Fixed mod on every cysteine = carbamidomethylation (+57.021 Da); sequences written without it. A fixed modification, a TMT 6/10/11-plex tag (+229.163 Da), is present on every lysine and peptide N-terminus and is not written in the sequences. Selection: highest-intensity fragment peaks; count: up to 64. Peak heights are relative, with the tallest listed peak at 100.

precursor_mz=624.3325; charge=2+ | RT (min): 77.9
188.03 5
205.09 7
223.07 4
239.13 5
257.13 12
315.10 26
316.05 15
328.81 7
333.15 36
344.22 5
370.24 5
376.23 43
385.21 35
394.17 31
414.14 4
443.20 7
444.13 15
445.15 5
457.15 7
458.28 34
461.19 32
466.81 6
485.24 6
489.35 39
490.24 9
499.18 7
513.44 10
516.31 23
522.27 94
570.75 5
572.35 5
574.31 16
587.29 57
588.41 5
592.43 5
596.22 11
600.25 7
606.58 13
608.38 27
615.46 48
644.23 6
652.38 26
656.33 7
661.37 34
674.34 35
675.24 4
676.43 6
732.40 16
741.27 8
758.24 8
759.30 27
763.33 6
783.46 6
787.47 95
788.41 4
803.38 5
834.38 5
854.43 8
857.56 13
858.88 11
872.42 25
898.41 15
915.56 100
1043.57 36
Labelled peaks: 205.09 (y1) | 333.15 (y2) | 461.19 (y3) | 574.31 (y4) | 661.37 (y5) | 732.40 (y6) | 803.38 (y7) | 344.22 (b1) | 516.31 (b3) | 587.29 (b4) | 674.34 (b5) | 787.47 (b6) | 915.56 (b7) | 1043.57 (b8) | 188.03 (y1-NH3) | 315.10 (y2-H2O) | 443.20 (y3-H2O) | 444.13 (y3-NH3) | 644.23 (y5-NH3) | 499.18 (b3-NH3) | 656.33 (b5-H2O) | 898.41 (b7-NH3) | 615.46 (p-H2O^2) | 588.41 (b4 isotope) | 675.24 (b5 isotope) | 788.41 (b6 isotope)
Sequence: NTAASLQQW (0.99)
Mods: only the fixed ones
Calculated monoisotopic mass: 1246.6509 Da
Precursor mass error: -0.4 ppm
Backbone bonds with an ion: 8 of 8
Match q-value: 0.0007
Protein match: Survival motor neuron protein (SMN1, Q16637)
Residues: 84-92
Species: Homo sapiens
Observed mass: 1246.650 Da
Specificity: one end was not made by the enzyme

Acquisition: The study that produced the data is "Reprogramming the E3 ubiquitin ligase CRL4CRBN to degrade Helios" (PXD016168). The sample material stems from Homo sapiens. The digestion used trypsin. Acquisition details: instrument Orbitrap Fusion Lumos, fragmentation CID. Fragment m/z values are accurate only to about 0.5.